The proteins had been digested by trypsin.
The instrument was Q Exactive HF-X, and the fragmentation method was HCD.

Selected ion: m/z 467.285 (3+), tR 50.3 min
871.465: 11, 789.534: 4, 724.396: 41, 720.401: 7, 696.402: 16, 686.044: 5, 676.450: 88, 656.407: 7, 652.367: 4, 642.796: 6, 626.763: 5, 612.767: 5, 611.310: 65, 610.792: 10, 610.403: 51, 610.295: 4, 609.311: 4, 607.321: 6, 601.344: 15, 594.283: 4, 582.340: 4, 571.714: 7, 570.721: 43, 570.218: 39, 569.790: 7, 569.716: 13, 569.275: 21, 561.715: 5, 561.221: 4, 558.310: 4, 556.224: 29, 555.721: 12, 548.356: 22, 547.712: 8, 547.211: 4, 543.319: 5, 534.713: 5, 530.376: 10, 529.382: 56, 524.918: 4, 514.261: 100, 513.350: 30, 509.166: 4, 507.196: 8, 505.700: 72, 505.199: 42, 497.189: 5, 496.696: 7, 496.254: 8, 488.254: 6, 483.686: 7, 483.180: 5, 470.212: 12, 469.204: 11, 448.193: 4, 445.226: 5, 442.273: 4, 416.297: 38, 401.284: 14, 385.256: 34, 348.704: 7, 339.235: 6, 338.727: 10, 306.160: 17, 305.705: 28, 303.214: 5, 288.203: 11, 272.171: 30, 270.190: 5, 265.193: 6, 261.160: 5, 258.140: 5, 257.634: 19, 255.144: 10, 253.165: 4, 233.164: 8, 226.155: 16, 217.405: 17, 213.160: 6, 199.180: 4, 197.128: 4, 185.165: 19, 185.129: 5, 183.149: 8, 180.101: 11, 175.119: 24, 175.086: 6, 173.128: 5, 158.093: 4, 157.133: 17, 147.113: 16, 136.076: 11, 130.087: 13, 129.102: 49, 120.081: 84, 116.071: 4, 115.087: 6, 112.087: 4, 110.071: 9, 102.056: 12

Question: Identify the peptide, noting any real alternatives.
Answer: IREDPLFIIRK
Assignment confidence: high

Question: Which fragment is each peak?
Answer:
imm. E: 102.06
imm. R-NH3: 112.09
imm. F: 120.08
y1-H2O: 129.10
y1-NH3: 130.09
y1: 147.11
b2-NH3: 253.17
b4++: 257.63
y4++: 265.19
b2: 270.19
y2: 303.21
b5++: 306.16
y5++: 338.73
y3: 416.30
b4-H2O: 496.25
b4: 514.26
y4: 529.38
b5-NH3: 594.28
b5: 611.31
y5: 676.45
a6: 696.40
b6: 724.40
y6: 789.53
b7: 871.47